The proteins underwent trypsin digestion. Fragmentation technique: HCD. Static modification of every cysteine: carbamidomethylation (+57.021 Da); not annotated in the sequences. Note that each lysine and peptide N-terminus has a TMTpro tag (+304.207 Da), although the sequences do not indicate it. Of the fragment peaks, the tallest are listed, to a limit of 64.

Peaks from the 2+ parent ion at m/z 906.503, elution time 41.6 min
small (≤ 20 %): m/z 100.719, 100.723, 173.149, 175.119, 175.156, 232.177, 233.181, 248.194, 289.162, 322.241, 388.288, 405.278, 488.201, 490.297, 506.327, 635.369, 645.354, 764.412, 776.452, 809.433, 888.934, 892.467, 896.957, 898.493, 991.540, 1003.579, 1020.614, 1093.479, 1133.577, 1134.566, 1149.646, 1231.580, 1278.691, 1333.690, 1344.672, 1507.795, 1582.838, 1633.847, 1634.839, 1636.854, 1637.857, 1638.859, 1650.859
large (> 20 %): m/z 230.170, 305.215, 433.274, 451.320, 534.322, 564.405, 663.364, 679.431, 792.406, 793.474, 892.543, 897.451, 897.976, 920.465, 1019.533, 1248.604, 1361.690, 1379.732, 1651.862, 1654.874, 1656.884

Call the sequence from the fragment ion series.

Precursor record: m/z 906.503 | charge 2+ | neutral mass 1810.991 Da.

From the C-terminus, the y series, with water plus one proton (19.018) as its origin:
y1 451.320: +432.302 = K(+304.21)
y2 564.405: +113.085 = L/I
y3 679.431: +115.026 = D
y4 793.474: +114.043 = N
y5 892.543: +99.069 = V
y7 1149.646: +257.103 = tentatively A + W, or C(+57.02) + P, or E + Q, order unknown
y8 1278.691: +129.045 = E
y9 1379.732: +101.041 = T
What remains between the final y ion and the whole peptide (MH+)? 432.27 = Q with the terminal +304.21

b ladder, starting at 1.007 for a proton, read from the N-terminus:
b1 433.274: +432.267 = Q with the terminal +304.21
b2 534.322: +101.048 = T
b3 663.364: +129.042 = E
b4 792.406: +129.042 = E
b5 920.465: +128.059 = Q
b6 1019.533: +99.068 = V
b7 1133.577: +114.044 = N
b8 1248.604: +115.027 = D
b9 1361.690: +113.086 = L/I
Difference between MH+ less water and the last b ion: 432.30 = K(+304.21)

Matched to QTEEQVNDLK, 1810.992 Da calc. The steps do not tell L from I, so the letters chosen there are not shown by the ladders.

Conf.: almost certain, 99%
Assigned peaks:
| m/z | ion |
|---|---|
| 451.32 | y1 |
| 564.41 | y2 |
| 679.43 | y3 |
| 793.47 | y4 |
| 892.54 | y5 |
| 1149.65 | y7 |
| 1278.69 | y8 |
| 1379.73 | y9 |
| 433.27 | b1 |
| 534.32 | b2 |
| 663.36 | b3 |
| 792.41 | b4 |
| 920.47 | b5 |
| 1019.53 | b6 |
| 1133.58 | b7 |
| 1248.60 | b8 |
| 1361.69 | b9 |
| 776.45 | y4-NH3 |
| 1003.58 | y6-NH3 |
| 645.35 | b3-H2O |
| 1231.58 | b8-NH3 |
| 1344.67 | b9-NH3 |
| 405.28 | a1 |
| 506.33 | a2 |
| 635.37 | a3 |
| 764.41 | a4 |
| 892.47 | a5 |
| 991.54 | a6 |
| 1333.69 | a9 |
| 488.20 | int TEEQ |
| 305.22 | cleaved tag |